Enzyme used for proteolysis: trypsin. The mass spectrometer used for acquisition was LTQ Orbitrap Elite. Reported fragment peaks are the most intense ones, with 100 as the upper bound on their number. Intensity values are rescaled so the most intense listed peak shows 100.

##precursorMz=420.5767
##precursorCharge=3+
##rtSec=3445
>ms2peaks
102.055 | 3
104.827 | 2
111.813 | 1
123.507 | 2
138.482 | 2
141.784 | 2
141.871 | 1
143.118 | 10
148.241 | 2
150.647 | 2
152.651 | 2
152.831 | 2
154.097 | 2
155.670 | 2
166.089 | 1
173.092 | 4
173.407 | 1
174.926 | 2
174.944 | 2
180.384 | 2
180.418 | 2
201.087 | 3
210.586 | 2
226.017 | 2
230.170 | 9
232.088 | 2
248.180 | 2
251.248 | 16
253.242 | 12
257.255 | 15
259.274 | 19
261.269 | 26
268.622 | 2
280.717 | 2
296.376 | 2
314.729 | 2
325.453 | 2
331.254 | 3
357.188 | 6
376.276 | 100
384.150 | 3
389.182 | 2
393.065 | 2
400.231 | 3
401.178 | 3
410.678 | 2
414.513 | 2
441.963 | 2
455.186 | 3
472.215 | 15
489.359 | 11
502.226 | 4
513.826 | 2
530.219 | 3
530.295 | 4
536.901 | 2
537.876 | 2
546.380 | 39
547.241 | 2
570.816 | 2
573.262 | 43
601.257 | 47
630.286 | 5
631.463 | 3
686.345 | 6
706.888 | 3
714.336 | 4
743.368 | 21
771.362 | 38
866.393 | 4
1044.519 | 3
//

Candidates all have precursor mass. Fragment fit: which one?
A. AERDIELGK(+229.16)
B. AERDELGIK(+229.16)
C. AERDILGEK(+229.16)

B: AERDELGIK(+229.16). Counting the matched b and y ions gives 6 for A, 9 for B and 4 for C.

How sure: firm, 99%
Annotated peaks: 376.276 (y1 +K(+229.16)); 489.359 (y2 +I); 546.380 (y3 +G); 201.087 (b2 +AE); 357.188 (b3 +R); 472.215 (b4 +D); 601.257 (b5 +E); 714.336 (b6 +L); 771.362 (b7 +G); 455.186 (b4-NH3); 173.092 (a2); 573.262 (a5); 686.345 (a6); 743.368 (a7); 401.178 (ERD internal); 530.219 (ERDE internal); 102.055 (immonium E); 230.170 (cleaved tag)